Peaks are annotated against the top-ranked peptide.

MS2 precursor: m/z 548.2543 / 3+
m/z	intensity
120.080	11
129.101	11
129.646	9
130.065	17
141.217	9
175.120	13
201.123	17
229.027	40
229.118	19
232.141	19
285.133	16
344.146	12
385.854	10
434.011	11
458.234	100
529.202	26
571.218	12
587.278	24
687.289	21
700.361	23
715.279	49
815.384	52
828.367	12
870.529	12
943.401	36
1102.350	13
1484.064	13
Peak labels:
175.120 y1
232.141 y2
458.234 y4
587.278 y5
700.361 y6
815.384 y7
285.133 b2
529.202 b4
715.279 b5
828.367 b6
943.401 b7
687.289 a5
201.123 int. ID-CO
229.118 int. ID
120.080 Imm-F
Match: HFEDWIDLEPEGR
Posterior probability: 0.99
Mods: none; Formula: C74H103N19O24; Theoretical neutral mass: 1641.7423 Da; Mass error: -0.8 ppm; Cleavages seen: 9 of 12; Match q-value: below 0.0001; Protein: Protein kinase C epsilon type (PRKCE, Q02156); Position in protein: 112-124; Observed mass: 1641.741 Da

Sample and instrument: The sample was sourced from Homo sapiens. Sarkosyl-insoluble pellets from frontal cortex of Alzheimer's disease brains were analysed by quantitative proteomics to measure amyloid-beta and tau peptides and their modifications. All runs are from AD brains; there is no control group. Sample details: material: frontal cortex; clinical group: Alzheimer's disease. Digested with trypsin. Fragmentation: HCD; instrument: Orbitrap Eclipse.